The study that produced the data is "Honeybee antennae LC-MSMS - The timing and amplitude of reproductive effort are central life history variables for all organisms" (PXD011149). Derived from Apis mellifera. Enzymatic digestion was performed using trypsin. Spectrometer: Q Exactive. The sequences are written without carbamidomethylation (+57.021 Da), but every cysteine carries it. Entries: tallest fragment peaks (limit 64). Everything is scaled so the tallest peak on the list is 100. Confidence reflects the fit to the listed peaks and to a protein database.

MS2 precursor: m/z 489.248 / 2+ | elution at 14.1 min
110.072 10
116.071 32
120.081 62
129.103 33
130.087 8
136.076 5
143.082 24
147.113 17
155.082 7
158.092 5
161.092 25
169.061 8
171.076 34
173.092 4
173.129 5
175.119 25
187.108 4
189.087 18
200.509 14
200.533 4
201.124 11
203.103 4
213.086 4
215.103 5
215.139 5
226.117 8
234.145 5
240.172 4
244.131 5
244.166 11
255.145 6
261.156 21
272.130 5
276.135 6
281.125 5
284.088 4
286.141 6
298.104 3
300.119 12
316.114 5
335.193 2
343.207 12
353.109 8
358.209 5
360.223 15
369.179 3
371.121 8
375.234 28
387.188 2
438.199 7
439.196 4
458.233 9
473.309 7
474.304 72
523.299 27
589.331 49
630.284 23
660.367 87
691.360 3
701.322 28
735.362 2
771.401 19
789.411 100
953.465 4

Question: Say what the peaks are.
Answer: 789.411: y(7) | 660.367: y(6) | 474.304: y(4) | 589.331: y(5) | 171.076: b(2)-H2O | 375.234: y(3) | 161.092: a(2) | 175.119: y(1) | 771.401: y(7)-H2O | 189.087: b(2) | 300.119: b(3)-H2O | 201.124: internal LS | 286.141: internal ADV | 158.092: y(1)-NH3 | 358.209: y(3)-NH3 | 173.129: internal LS-CO | 215.103: internal DV | 316.114: internal EAD | 187.108: internal DV-CO | 298.104: internal EAD-H2O

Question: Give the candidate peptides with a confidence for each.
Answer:
1. STEADVLSR, confident, 99%